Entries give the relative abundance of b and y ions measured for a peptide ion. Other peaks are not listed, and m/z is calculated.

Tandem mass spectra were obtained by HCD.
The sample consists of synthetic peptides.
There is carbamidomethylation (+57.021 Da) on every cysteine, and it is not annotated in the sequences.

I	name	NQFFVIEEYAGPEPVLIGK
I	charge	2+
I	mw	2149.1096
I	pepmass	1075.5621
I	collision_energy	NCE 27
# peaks
1514.810/0.89 y14|1401.726/0.82 y13|1272.683/0.49 y12|1143.641/0.36 y11|980.578/0.63 y10|
909.540/1.00 y9|852.519/0.37 y8|749.398/0.26 b6|636.314/0.64 b5|626.424/0.40 y6|
537.246/0.60 b4|390.177/0.90 b3|243.109/0.98 b2|204.134/0.64 y2
$$$$

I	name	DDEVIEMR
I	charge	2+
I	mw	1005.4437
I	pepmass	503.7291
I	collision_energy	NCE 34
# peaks
776.397/0.23 y6|647.354/0.52 y5|548.286/0.97 y4|459.172/0.06 b4|435.202/0.39 y3|
360.104/0.56 b3|306.159/0.43 y2|274.647/0.02 y4(2+)|231.061/0.59 b2|175.119/1.00 y1
$$$$

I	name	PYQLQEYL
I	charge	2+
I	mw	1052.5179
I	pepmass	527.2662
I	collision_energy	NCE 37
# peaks
759.367/0.06 b6|630.325/0.10 b5|502.266/0.25 b4|389.182/1.00 b3|295.165/0.15 y2|
261.123/0.29 b2|132.102/0.41 y1
$$$$

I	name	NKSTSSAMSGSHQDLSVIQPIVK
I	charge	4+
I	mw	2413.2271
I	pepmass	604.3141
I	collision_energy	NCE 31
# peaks
905.480/0.04 y17(2+)|883.561/0.23 y8|869.961/0.19 y16(2+)|859.394/0.16 b17(2+)|809.860/0.31 b16(2+)|
807.367/0.10 b8|804.441/0.50 y15(2+)|766.344/0.22 b15(2+)|760.925/0.12 y14(2+)|709.802/0.43 b14(2+)|
697.461/0.71 y6|688.898/0.03 y12(2+)|676.326/0.47 b7|605.289/0.16 b6|603.989/0.11 y17(3+)|
584.377/0.30 y5|518.257/0.04 b5|456.318/1.00 y4|431.225/0.05 b4|349.234/0.09 y6(2+)|
338.667/0.04 b7(2+)|330.177/0.07 b3|246.181/0.17 y2|228.663/0.04 y4(2+)|147.113/0.28 y1
$$$$

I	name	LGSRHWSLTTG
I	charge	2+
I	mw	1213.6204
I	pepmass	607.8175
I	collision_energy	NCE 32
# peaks
1101.544/0.04 y10|1044.522/0.02 y9|1038.548/0.09 b9|937.500/0.36 b8|824.416/0.34 b7|
737.384/0.28 b6|570.301/0.07 b10(2+)|551.305/0.27 b5|519.778/0.27 b9(2+)|478.251/0.02 y5|
469.254/0.40 b8(2+)|414.246/0.13 b4|412.712/1.00 b7(2+)|369.196/0.21 b6(2+)|278.135/0.15 y3|
276.156/0.01 b5(2+)|258.145/0.01 b3|177.087/0.33 y2|171.113/0.03 b2
$$$$

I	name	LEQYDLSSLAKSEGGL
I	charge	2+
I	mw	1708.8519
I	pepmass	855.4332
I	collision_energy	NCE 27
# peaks
1596.775/0.02 y15|1578.765/0.02 b15|1521.743/0.02 b14|1467.733/0.13 y14|1464.722/0.08 b13|
1339.674/0.51 y13|1335.679/0.06 b12|1176.611/0.52 y12|1120.552/0.04 b10|1061.584/0.37 y11|
1049.515/0.04 b9|948.500/1.00 y10|936.431/0.04 b8|861.468/0.59 y9|849.399/0.08 b7|
798.891/0.04 y15(2+)|789.886/0.05 b15(2+)|774.436/0.29 y8|762.367/0.21 b6|761.375/0.03 b14(2+)|
734.370/0.23 y14(2+)|732.864/0.04 b13(2+)|661.352/0.70 y7|649.283/0.28 b5|590.314/0.59 y6|
534.256/0.15 b4|462.219/0.13 y5|375.187/0.04 y4|371.193/0.82 b3|246.145/0.17 y3|
243.134/0.51 b2|189.123/0.11 y2|132.102/0.12 y1
$$$$

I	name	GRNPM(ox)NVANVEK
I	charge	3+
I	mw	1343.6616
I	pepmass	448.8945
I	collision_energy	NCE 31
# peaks
920.451/0.01 y8|785.372/0.02 b7|773.415/0.20 y7|686.304/0.27 b6|659.372/0.15 y6|
572.261/0.32 b5|560.304/1.00 y5|535.264/0.01 b10(2+)|509.255/0.06 y9(2+)|489.267/0.20 y4|
425.226/0.03 b4|393.190/0.08 b7(2+)|375.224/0.12 y3|343.656/0.10 b6(2+)|328.173/0.68 b3|
286.634/0.09 b5(2+)|276.155/0.19 y2|214.130/0.04 b2|213.116/0.05 b4(2+)|147.113/0.14 y1
$$$$

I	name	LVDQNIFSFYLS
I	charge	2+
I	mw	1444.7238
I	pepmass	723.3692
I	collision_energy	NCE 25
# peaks
1233.579/0.02 y10|1227.604/0.80 b10|1064.541/1.00 b9|990.493/0.02 y8|917.473/0.20 b8|
876.450/0.03 y7|830.441/0.22 b7|763.366/0.28 y6|683.372/0.59 b6|616.298/0.11 y5|
570.288/0.24 b5|529.266/0.06 y4|456.245/0.05 b4|382.197/0.19 y3|328.187/0.08 b3|
219.134/0.80 y2|213.160/0.18 b2|106.050/0.04 y1
$$$$

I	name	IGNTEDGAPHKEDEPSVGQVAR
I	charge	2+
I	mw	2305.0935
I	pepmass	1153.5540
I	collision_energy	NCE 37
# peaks
1548.776/0.56 y14|1451.724/0.12 y13|1364.608/0.08 b13|1314.665/0.39 y12|1186.570/0.56 y11|
1120.538/0.10 b11|1057.527/0.38 y10|992.443/0.08 b10|942.500/0.63 y9|896.435/0.08 y17(2+)|
838.921/0.21 y16(2+)|813.458/1.00 y8|774.892/0.37 y14(2+)|726.365/0.21 y13(2+)|657.836/0.08 y12(2+)|
629.373/0.07 y6|530.305/0.21 y5|285.156/0.12 b3|175.119/0.37 y1
$$$$

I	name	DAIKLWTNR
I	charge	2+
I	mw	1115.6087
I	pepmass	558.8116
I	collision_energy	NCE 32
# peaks
930.552/0.07 y7|817.468/0.62 y6|727.414/0.01 b6|689.373/1.00 y5|576.289/0.69 y4|
541.334/0.13 b5|501.298/0.07 y8(2+)|465.780/0.10 y7(2+)|428.250/0.03 b4|409.238/0.35 y6(2+)|
390.210/0.14 y3|300.155/0.09 b3|289.162/0.03 y2|187.071/0.14 b2|175.119/0.06 y1
$$$$

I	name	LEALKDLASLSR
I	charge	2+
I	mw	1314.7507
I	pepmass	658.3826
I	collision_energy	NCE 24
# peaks
1073.631/0.22 y10|1002.594/0.16 y9|889.510/0.57 y8|854.498/0.05 b8|783.461/0.05 b7|
761.415/0.70 y7|670.377/0.15 b6|646.388/0.24 y6|555.350/0.03 b5|537.319/1.00 y10(2+)|
533.304/0.17 y5|501.801/0.11 y9(2+)|462.267/0.15 y4|427.255/0.22 b4|314.171/0.48 b3|
262.151/0.03 y2|243.134/0.25 b2|175.119/0.04 y1
$$$$

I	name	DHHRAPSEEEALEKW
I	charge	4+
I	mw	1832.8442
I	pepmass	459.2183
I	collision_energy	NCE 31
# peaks
1188.503/0.02 b10|1059.460/0.04 b9|930.418/0.05 b8|815.384/0.01 b14(2+)|801.375/0.01 b7|
775.398/0.02 y6|646.356/0.18 y5|630.274/0.24 b11(2+)|617.290/0.13 b5|594.755/0.78 b10(2+)|
575.319/0.35 y4|546.253/0.09 b4|530.234/1.00 b9(2+)|517.245/0.02 y8(2+)|465.712/0.49 b8(2+)|
462.235/0.50 y3|452.724/0.02 y7(2+)|401.191/0.16 b7(2+)|390.152/0.07 b3|357.675/0.04 b6(2+)|
353.825/0.01 b9(3+)|333.192/0.46 y2|323.682/0.02 y5(2+)|310.811/0.01 b8(3+)|309.149/0.04 b5(2+)|
288.163/0.17 y4(2+)|273.630/0.01 b4(2+)|253.093/0.54 b2|205.097/0.08 y1
$$$$

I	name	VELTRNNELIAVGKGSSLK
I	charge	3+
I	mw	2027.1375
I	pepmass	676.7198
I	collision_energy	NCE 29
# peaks
1409.775/0.03 b13|1352.753/0.08 b12|1253.685/0.17 b11|1182.648/0.17 b10|1072.672/0.09 y11|
1069.564/0.69 b9|965.042/0.12 y18(2+)|959.588/0.45 y10|956.480/0.55 b8|941.523/0.06 b18(2+)|
900.521/0.34 y17(2+)|884.981/0.04 b17(2+)|846.504/1.00 y9|843.979/0.11 y16(2+)|841.465/0.09 b16(2+)|
827.437/0.06 b7|793.455/0.03 y15(2+)|775.467/0.55 y8|713.394/0.03 b6|658.383/0.06 y13(2+)|
627.346/0.15 b11(2+)|619.377/0.12 y6|601.361/0.04 y12(2+)|599.351/0.04 b5|591.828/0.16 b10(2+)|
536.840/0.07 y11(2+)|535.285/0.53 b9(2+)|491.282/0.22 y5|480.298/0.21 y10(2+)|478.743/0.66 b8(2+)|
434.261/0.04 y4|423.756/0.33 y9(2+)|414.222/0.05 b7(2+)|388.237/0.17 y8(2+)|347.229/0.03 y3|
342.202/0.05 b3|338.703/0.08 y7(2+)|260.197/0.04 y2|229.118/0.31 b2|147.113/0.24 y1
$$$$

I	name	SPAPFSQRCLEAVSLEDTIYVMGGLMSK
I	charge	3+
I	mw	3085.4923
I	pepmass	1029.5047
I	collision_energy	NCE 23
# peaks
1643.821/0.24 b15|1643.802/0.24 y15|1530.737/0.11 b14|1451.711/0.14 y26(2+)|1443.705/0.53 b13|
1443.686/0.53 y13|1416.193/0.17 y25(2+)|1314.643/0.47 y12|1273.599/0.20 b11|1250.616/0.17 y22(2+)|
1199.616/0.16 y11|1182.581/0.27 b21(2+)|1144.557/0.24 b10|1098.569/0.22 y10|1051.515/0.34 b19(2+)|
994.973/0.39 b18(2+)|985.485/1.00 y9|944.449/0.16 b17(2+)|886.935/0.16 b16(2+)|871.442/0.12 b8|
822.421/0.35 y8|822.414/0.35 b15(2+)|822.405/0.35 y15(2+)|765.872/0.31 b14(2+)|723.353/0.39 y7|
722.356/0.45 b13(2+)|722.347/0.45 y13(2+)|672.822/0.31 b12(2+)|637.303/0.15 b11(2+)|592.312/0.28 y6|
256.129/0.12 b3|185.092/0.16 b2|147.113/0.16 y1
$$$$